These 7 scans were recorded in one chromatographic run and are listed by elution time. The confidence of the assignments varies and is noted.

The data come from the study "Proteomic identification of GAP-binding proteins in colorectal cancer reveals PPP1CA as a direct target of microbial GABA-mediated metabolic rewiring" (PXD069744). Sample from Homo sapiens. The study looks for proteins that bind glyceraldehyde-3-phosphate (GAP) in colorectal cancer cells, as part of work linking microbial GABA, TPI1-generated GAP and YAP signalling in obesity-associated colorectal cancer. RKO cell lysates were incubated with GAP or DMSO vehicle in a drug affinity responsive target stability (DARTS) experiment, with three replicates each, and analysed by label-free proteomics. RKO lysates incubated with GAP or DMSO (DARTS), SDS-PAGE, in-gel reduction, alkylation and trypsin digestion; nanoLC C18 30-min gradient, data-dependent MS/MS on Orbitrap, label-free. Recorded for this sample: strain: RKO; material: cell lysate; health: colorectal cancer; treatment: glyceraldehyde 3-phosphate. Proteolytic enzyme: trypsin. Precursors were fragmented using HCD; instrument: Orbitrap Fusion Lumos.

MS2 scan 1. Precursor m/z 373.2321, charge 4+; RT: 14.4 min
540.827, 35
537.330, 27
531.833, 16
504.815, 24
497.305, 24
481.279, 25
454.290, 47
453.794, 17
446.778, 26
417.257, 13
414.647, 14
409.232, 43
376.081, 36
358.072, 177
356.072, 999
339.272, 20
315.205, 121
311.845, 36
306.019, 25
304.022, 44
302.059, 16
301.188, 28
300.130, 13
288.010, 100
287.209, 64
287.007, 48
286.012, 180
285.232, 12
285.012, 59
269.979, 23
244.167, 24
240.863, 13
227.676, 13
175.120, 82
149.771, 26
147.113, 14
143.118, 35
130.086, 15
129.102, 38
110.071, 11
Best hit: not identified
Precursor neutral mass: 1488.899 Da

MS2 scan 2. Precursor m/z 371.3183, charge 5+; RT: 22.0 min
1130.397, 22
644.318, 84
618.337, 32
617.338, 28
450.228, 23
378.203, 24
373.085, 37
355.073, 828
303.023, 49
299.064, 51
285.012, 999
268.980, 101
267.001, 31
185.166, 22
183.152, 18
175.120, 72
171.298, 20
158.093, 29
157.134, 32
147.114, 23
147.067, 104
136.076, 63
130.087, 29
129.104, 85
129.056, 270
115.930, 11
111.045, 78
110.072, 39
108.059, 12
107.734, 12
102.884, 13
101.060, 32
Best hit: no reliable match
Precursor neutral mass: 1851.555 Da

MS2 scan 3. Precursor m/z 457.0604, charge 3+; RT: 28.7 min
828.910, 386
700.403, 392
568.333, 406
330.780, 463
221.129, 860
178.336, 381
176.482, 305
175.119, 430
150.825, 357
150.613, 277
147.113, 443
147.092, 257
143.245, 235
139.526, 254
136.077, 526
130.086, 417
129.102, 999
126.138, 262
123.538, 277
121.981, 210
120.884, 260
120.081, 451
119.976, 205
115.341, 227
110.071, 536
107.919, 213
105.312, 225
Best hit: no reliable match
Precursor neutral mass: 1368.159 Da

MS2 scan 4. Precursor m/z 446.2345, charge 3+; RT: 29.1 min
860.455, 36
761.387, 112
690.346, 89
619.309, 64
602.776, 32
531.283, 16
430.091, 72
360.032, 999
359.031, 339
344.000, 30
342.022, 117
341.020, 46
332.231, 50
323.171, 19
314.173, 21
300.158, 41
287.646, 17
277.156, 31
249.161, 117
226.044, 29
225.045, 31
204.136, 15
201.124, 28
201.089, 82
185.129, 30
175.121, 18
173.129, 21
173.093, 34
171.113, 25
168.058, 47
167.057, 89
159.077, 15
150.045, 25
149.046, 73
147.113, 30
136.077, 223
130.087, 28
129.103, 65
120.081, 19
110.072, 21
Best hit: unassigned
Precursor neutral mass: 1335.682 Da

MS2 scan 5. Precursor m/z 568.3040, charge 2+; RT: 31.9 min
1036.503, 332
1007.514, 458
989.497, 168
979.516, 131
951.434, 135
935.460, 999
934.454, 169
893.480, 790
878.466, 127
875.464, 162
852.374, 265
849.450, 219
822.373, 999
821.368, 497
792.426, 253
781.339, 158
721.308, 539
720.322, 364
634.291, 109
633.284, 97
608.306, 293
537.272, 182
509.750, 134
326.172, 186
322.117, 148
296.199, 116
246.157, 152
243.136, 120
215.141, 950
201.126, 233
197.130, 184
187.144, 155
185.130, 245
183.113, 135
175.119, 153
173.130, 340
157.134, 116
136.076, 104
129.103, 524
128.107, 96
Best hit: no peptide assigned
Precursor neutral mass: 1134.593 Da

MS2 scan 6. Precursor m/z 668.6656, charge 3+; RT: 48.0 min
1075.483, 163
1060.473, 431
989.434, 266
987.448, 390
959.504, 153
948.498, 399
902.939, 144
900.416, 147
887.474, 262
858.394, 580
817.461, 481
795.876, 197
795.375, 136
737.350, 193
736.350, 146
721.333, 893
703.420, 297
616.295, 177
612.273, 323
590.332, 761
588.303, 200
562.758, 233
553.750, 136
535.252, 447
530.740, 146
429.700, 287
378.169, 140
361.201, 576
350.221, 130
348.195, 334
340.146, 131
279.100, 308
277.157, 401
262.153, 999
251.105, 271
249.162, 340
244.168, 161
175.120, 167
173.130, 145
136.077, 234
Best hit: unidentified
Precursor neutral mass: 2002.975 Da

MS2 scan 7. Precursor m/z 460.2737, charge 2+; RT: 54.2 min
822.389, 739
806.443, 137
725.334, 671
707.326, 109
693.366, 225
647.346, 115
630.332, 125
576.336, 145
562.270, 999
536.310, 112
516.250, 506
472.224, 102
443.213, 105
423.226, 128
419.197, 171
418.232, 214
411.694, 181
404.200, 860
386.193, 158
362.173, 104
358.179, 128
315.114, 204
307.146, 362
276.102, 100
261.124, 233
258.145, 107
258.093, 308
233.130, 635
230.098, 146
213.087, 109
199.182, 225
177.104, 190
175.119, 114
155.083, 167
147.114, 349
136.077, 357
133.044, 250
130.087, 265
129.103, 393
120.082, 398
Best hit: unidentified
Precursor neutral mass: 918.533 Da